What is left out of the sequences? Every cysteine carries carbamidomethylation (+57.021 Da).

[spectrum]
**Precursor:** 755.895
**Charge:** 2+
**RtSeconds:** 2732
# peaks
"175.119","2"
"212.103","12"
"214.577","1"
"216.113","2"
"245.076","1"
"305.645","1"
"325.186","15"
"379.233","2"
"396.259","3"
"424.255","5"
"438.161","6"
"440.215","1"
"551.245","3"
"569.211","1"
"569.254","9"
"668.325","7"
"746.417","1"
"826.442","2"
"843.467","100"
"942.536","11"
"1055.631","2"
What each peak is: y(1) 175.119, y(6) 746.417, y(7) 843.467, y(8) 942.536, b(2) 245.076, b(5) 569.254, b(6) 668.325, y(7)-NH3 826.442, b(4)-H2O 438.161, b(5)-H2O 551.245, PN internal 212.103, PNL internal 325.186, PNLV internal 424.255, DPNL internal 440.215
Candidate: EDPNLVPSISNK(+42.01)R (secure, 99%)
Modifications: acetylation on K12; Chemical formula: C64H107N19O23; Calculated monoisotopic mass: 1509.7787 Da; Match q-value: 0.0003; Order not shown by the fragments: E1-D2, P3-L5, S8-K12

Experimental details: Derived from Mus musculus. The sample: genotype: PABPN1 knockdown (shRNA); extract: acetyl-lysine peptide enrichment. Proteolysis: trypsin. The instrument in this experiment was Q Exactive.